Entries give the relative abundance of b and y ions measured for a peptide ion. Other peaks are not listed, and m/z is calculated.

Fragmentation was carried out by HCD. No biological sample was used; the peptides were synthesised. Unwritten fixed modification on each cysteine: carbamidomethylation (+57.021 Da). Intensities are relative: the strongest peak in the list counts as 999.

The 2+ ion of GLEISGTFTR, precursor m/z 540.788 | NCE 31
171.113 794 b2
175.119 150 y1
276.167 24 y2
291.156 9 y5^2+
300.155 397 b3
334.672 9 y6^2+
391.214 7 y7^2+
413.239 26 b4
423.235 91 y3
455.735 14 y8^2+
500.271 7 b5
524.283 58 y4
581.304 398 y5
658.341 6 b7
668.336 999 y6
781.420 521 y7
805.409 3 b8
910.463 253 y8

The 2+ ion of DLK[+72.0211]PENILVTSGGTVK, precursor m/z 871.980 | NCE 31
147.113 140 y1
229.118 222 b2
347.229 16 y3
404.250 29 y4
429.234 769 b3
461.272 34 y5
498.274 47 b8^2+
526.287 19 b4
548.304 101 y6
609.340 16 y12^2+
649.352 356 y7
655.330 2 b5
657.867 83 y13^2+
748.420 231 y8
757.925 183 y14^2+
769.373 9 b6
814.467 11 y15^2+
861.504 297 y9
882.457 38 b7
974.588 65 y10
995.541 4 b8
1088.631 169 y11
1195.657 2 b10
1217.674 51 y12
1314.726 999 y13
1514.842 3 y14

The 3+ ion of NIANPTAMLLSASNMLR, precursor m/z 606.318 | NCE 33
175.119 774 y1
228.134 260 b2
288.203 226 y2
346.181 144 y6^2+
413.214 104 b4
533.286 153 y4
620.318 472 y5
682.352 127 b7
691.356 357 y6
778.388 999 y7
813.392 200 b8
891.472 352 y8
1004.556 153 y9
1135.596 71 y10

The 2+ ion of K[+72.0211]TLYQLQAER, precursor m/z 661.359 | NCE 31
175.119 457 y1
302.171 556 b2
304.162 161 y2
375.199 273 y3
410.234 14 b6^2+
415.255 427 b3
474.263 15 b7^2+
503.257 456 y4
510.777 1 y8^2+
561.301 31 y9^2+
578.318 81 b4
616.341 421 y5
706.377 25 b5
744.400 580 y6
819.461 18 b6
907.463 999 y7
947.520 2 b7
1020.547 853 y8
1121.595 405 y9
1147.599 2 b9

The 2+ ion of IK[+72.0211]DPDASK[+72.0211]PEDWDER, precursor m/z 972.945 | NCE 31
175.119 636 y1
304.162 374 y2
314.207 318 b2
419.188 12 y3
429.234 415 b3
526.287 15 b4
605.268 130 y4
641.314 72 b5
652.791 7 y10^2+
712.351 88 b6
720.295 129 y5
758.831 165 y12^2+
849.337 21 y6
946.390 999 y7
999.499 75 b8
1146.506 78 y8
1233.538 207 y9
1304.575 148 y10
1419.602 14 y11
1516.655 396 y12
1631.682 147 y13

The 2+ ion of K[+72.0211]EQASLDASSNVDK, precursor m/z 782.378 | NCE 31
147.113 520 y1
262.140 292 y2
330.166 999 b2
361.208 129 y3
418.193 26 y8^2+
458.225 786 b3
475.251 84 y4
529.262 316 b4
545.257 67 b10^2+
562.283 116 y5
602.278 11 b11^2+
616.294 103 b5
649.315 230 y6
682.320 161 y13^2+
720.352 334 y7
729.378 11 b6
835.379 475 y8
844.405 121 b7
915.442 41 b8
948.463 489 y9
1002.474 41 b9
1035.495 515 y10
1106.532 496 y11
1234.591 242 y12
1363.634 145 y13

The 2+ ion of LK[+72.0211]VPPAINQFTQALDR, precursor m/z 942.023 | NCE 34
175.119 326 y1
290.146 60 y2
314.207 887 b2
403.230 43 y3
413.276 147 b3
474.267 69 y4
546.775 11 y9^2+
602.326 54 y5
687.362 184 y12^2+
703.373 140 y6
735.889 999 y13^2+
850.442 165 y7
978.500 110 y8
1092.543 342 y9
1205.627 172 y10
1276.664 152 y11
1373.717 356 y12
1470.770 910 y13
1569.838 141 y14